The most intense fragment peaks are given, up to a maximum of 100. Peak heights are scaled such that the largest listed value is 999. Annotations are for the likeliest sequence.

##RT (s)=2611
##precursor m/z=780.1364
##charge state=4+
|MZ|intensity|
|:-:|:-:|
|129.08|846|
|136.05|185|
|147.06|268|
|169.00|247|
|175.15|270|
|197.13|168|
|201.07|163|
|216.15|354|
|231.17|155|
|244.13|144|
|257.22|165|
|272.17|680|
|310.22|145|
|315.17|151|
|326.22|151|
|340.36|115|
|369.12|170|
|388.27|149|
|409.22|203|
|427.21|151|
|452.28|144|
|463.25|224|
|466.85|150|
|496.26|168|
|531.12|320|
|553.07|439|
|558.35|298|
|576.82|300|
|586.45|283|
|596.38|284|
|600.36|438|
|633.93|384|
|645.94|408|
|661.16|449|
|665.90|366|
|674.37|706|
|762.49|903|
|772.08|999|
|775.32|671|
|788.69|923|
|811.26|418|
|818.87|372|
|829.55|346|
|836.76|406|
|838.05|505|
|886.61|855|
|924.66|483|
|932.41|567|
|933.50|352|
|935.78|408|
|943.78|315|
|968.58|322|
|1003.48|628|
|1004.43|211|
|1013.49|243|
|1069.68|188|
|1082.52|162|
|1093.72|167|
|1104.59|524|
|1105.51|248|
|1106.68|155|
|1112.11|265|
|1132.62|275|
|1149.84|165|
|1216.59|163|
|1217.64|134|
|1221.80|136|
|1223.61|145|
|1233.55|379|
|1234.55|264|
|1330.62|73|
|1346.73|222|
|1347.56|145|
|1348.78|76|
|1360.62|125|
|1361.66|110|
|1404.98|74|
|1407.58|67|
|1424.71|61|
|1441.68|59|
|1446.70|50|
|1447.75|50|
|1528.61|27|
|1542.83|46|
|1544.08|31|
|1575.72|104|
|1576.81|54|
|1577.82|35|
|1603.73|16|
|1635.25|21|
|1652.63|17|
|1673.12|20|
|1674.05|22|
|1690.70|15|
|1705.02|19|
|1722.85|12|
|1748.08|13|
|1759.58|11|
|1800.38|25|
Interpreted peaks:
129.08 y1-H2O
147.06 y1
216.15 b2
257.22 y2-H2O
315.17 b3
427.21 b4-NH3
463.25 y4
531.12 b9²⁺
558.35 b15³⁺ or y16³⁺
600.36 y5
645.94 b11²⁺
772.08 y15²⁺
788.69 b14²⁺
811.26 y23³⁺
836.76 y16²⁺ or b15²⁺
886.61 b16²⁺
932.41 y9
933.50 y9 iso1
968.58 y27³⁺
1003.48 y10
1004.43 y10 iso1
1093.72 b20²⁺
1104.59 y11
1105.51 y11 iso1
1233.55 y12
1234.55 y12 iso1
1330.62 b12-NH3
1346.73 y13
1446.70 b13
1447.75 b13 iso1
1542.83 y15
1575.72 b14
1576.81 b14 iso1
Top candidate: SKVEDKPFEETGVEPVLETASSSAHSTQK (confidence 99%)
Elemental formula: C133H213N35O51 | Backbone bonds with an ion: 15 of 28 | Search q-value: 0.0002 | From protein: Biorientation of chromosomes in cell division protein 1-like 1 (BOD1L1, Q8NFC6) | Location: 958-986 | Taxon: Homo sapiens | Order not shown by the fragments: S1-K2, E4-K6, P7-E9, E10-T11, G12-V13, P15-V16, S21-A24, S26-Q28

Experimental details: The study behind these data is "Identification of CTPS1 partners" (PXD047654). Sampled organism(s): Homo sapiens. Experimental condition: strain: HEK293T; material: cells; extract: GFP-Trap immunoprecipitate, on-bead tryptic digest. The digesting enzyme was trypsin. Fragmentation was carried out by HCD, with Orbitrap Fusion as the instrument. Fragment tolerance: 0.5 m/z.